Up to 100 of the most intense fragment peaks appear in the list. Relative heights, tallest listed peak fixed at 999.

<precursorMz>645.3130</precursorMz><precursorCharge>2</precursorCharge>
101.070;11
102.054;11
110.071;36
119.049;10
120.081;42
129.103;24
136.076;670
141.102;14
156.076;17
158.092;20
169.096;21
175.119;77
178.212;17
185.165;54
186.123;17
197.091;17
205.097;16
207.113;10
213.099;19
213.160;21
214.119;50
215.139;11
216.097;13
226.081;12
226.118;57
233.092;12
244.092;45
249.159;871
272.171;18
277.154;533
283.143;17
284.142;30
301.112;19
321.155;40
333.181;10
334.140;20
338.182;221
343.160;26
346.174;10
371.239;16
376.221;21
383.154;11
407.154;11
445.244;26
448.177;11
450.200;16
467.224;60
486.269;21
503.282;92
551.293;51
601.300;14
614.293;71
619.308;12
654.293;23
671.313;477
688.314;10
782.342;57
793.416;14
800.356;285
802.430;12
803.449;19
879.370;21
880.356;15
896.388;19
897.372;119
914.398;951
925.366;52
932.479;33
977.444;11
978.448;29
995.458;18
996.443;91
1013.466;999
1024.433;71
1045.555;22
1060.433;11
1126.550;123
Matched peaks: 175.119: y(1) +R, 338.182: y(2) +Y, 467.224: y(3) +E, 614.293: y(4) +F, 671.313: y(5) +G, 800.356: y(6) +E, 914.398: y(7) +N, 1013.466: y(8) +V, 1126.550: y(9) +L, 277.154: b(2) +YL, 376.221: b(3) +V, 619.308: b(5) +NE, 158.092: y(1)-NH3, 321.155: y(2)-NH3, 450.200: y(3)-NH3, 654.293: y(5)-NH3, 782.342: y(6)-H2O, 896.388: y(7)-H2O, 897.372: y(7)-NH3, 995.458: y(8)-H2O, 996.443: y(8)-NH3, 601.300: b(5)-H2O, 249.159: a(2), 185.165: int(LV-CO), 186.123: int(VN-CO), 205.097: int(GF), 213.160: int(LV), 214.119: int(VN), 216.097: int(NE-CO), 226.081: int(NE-H2O), 244.092: int(NE), 301.112: int(NEG), 334.140: int(EGF), 343.160: int(VNE), 102.054: imm E, 120.081: imm F, 136.076: imm Y
Best hit: YLVNEGFEYR - 0.99
PTMs: none
Molecular formula: C60H84N14O18
Precursor mass error: +2.0 ppm
Bond coverage: 9 of 9
Precursor neutral mass: 1288.611 Da
Order taken from the database: none

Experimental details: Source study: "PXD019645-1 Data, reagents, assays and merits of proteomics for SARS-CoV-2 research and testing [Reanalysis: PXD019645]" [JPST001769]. Proteins were cut into peptides with trypsin. Spectra from Orbitrap Fusion Lumos.